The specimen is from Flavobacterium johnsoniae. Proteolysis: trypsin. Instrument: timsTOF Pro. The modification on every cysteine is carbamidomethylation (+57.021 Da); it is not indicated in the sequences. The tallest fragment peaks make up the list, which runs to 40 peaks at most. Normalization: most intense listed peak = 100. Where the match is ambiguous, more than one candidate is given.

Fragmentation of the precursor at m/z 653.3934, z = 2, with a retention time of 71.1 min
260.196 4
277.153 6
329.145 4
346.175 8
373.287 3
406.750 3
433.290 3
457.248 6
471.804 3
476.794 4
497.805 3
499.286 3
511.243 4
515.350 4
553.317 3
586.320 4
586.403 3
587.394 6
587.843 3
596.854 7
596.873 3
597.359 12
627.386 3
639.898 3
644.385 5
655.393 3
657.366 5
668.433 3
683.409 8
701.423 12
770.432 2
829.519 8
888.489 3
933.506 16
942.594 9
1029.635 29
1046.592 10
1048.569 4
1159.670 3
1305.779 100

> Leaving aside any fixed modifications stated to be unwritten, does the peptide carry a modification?
No, there is none to report.

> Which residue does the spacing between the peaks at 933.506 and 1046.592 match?
The gap comes to 113.086. The residue that fits is leucine or isoleucine (L/I), residue mass 113.084.

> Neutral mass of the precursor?
The value is 1304.772 Da, the product of (m/z − 1.00728) and 2.

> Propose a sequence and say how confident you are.
1) LYSLKDAAALLK	0.99

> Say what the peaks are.
m/z 1305.779: precursor
m/z 1029.635: y10
m/z 933.506: b9
m/z 701.423: y7
m/z 1046.592: b10
m/z 942.594: y9
m/z 346.175: b3-18
m/z 829.519: y8
m/z 683.409: y7-18
m/z 596.854: y11^2
m/z 277.153: b2
m/z 644.385: precursor-18^2
m/z 329.145: int. DAAA
m/z 515.350: y5
m/z 260.196: y2
m/z 586.403: y6
m/z 587.843: y11-18^2
m/z 471.804: y9^2
m/z 373.287: y3
m/z 406.750: y8-17^2
m/z 1159.670: b11

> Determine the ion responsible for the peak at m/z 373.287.
The peak at m/z 373.287 is y3: the last 3 residues (LLK), charge 1+.